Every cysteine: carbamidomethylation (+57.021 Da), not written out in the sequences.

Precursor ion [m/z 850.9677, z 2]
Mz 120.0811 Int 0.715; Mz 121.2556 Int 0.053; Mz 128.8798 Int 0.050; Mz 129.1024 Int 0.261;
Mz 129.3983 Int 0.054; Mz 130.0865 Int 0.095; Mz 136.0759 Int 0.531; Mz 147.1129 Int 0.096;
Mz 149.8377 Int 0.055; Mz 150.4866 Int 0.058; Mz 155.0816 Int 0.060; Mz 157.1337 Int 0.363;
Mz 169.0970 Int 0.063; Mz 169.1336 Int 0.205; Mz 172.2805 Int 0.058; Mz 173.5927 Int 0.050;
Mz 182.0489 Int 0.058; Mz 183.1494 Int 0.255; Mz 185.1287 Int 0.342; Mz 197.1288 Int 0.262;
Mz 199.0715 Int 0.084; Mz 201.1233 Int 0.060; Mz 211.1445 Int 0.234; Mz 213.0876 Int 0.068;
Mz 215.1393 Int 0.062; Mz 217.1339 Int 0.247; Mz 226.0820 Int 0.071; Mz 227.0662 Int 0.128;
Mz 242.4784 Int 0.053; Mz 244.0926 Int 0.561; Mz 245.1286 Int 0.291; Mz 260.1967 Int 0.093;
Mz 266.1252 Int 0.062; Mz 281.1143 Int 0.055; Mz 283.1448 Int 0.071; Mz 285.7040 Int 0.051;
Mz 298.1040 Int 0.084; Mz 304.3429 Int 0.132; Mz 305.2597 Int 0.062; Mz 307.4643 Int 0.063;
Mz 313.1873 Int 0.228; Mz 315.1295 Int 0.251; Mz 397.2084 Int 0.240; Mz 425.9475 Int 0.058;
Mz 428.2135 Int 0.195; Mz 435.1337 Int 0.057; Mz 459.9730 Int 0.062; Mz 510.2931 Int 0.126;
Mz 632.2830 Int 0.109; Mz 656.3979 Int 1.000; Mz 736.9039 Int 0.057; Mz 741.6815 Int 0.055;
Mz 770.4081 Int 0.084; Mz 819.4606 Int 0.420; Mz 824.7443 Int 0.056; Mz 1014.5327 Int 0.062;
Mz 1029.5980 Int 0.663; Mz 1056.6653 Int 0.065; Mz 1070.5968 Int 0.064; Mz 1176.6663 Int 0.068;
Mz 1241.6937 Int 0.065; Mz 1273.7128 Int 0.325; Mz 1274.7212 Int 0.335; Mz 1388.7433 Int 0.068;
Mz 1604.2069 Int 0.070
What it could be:
1. LAQDPFPLYPGEILK | near certain, 99%
Modifications: none
Elemental formula: C82H125N17O22
Calculated mass: 1699.9185 Da
Share of listed intensity explained: 74%
Measured neutral mass: 1699.921 Da
Labelled peaks: imm F at 120.0811, y1-H2O at 129.1024, y1-NH3 at 130.0865, imm Y at 136.0759, y1 at 147.1129, int PG at 155.0816, a2 at 157.1337, int PL-CO at 183.1494, b2 at 185.1287, int PL at 211.1445, int DP at 213.0876, int PF-CO at 217.1339, int QD at 244.0926, int PF at 245.1286, y2 at 260.1967, b3 at 313.1873, int AQD at 315.1295, int PGEI at 397.2084, b4 at 428.2135, int PGEIL at 510.2931, y6 at 656.3979, y7 at 819.4606, y9 at 1029.5980, y10 at 1176.6663, y11 at 1273.7128, y11 13C at 1274.7212, y12 at 1388.7433

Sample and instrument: Proteins were cut into peptides with trypsin. Source instrument: Q Exactive.